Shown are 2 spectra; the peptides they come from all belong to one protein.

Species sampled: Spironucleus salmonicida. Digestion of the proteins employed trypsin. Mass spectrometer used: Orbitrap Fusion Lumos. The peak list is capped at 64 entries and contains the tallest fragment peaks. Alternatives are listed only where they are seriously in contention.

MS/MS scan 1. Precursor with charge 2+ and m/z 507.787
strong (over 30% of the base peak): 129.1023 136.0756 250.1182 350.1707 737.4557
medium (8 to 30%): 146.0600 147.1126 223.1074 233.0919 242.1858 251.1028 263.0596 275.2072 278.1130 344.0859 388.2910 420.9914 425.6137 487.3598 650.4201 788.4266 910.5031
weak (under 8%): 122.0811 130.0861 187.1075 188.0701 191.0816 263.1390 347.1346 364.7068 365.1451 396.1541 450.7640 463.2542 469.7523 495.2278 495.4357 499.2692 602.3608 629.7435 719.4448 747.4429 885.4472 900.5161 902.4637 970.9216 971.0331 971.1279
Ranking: {"NYSYVLKK": 0.99}
Peaks accounted for:
* 737.4557 = y6
* 250.1182 = a2
* 136.0756 = Y immonium
* 129.1023 = y1-H2O
* 350.1707 = int(SYV)
* 233.0919 = int(YS-H2O)
* 251.1028 = int(YS)
* 650.4201 = y5
* 242.1858 = int(LK)
* 278.1130 = b2
* 147.1126 = y1
* 275.2072 = y2
* 223.1074 = int(YS-CO)
* 487.3598 = y4
* 388.2910 = y3
* 900.5161 = y7
* 347.1346 = b3-H2O
* 450.7640 = y7^2
* 499.2692 = parent-NH3^2
* 263.1390 = int(YV)
* 130.0861 = y1-NH3
* 463.2542 = int(SYVL)
* 365.1451 = b3
* 719.4448 = y6-H2O

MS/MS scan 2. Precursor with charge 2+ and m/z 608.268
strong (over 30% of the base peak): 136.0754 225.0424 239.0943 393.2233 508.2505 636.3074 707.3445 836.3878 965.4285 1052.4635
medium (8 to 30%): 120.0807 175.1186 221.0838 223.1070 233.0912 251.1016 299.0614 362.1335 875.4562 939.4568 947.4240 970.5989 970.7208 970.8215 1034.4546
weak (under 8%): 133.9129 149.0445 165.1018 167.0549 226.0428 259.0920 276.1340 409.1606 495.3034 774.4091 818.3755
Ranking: {"YSEEAQDFAR": 0.99}
Peaks accounted for:
* 707.3445 = y6
* 965.4285 = y8
* 1052.4635 = y9
* 836.3878 = y7
* 136.0754 = Y immonium
* 636.3074 = y5
* 508.2505 = y4
* 393.2233 = y3
* 223.1070 = a2
* 362.1335 = b3-H2O
* 233.0912 = b2-H2O
* 251.1016 = b2
* 947.4240 = y8-H2O
* 1034.4546 = y9-H2O
* 120.0807 = F immonium
* 175.1186 = y1
* 818.3755 = y7-H2O
* 259.0920 = int(EE)

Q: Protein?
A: TNase-like domain-containing protein (SS50377_16930, V6LHU4).

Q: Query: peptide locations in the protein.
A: NYSYVLKK (221-228), YSEEAQDFAR (432-441).

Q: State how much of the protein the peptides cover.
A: 3% of the sequence (18 out of 712 residues).